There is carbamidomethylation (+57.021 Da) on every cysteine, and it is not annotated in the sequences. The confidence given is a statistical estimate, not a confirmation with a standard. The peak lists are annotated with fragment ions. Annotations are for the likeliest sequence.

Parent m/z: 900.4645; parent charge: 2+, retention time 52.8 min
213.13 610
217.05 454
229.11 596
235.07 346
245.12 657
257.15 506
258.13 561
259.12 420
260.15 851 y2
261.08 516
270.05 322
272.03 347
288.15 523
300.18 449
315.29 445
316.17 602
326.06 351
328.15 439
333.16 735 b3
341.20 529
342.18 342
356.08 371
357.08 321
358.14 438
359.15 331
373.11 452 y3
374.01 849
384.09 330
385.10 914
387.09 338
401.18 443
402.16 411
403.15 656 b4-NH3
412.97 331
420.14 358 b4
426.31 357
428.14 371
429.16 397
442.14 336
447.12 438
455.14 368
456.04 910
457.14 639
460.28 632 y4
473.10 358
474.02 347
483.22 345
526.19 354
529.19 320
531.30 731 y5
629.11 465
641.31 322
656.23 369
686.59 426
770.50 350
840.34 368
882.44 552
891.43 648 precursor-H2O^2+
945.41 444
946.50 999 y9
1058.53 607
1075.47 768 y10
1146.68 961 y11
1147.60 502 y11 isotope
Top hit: QGFSAYAETNSLASLIK - 99%
Formula: C80H126N20O27 | Calculated monoisotopic mass: 1798.9101 Da | Error: +2.4 ppm | Share of listed intensity explained: 26% | Protein's organism: Bacillus subtilis

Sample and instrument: The sample was obtained from Bacillus subtilis subsp. subtilis NCIB 3610 = ATCC 6051 = DSM 10. Protease used: trypsin. Fragmentation: HCD. The fragment scans are low resolution (about ±0.5 m/z).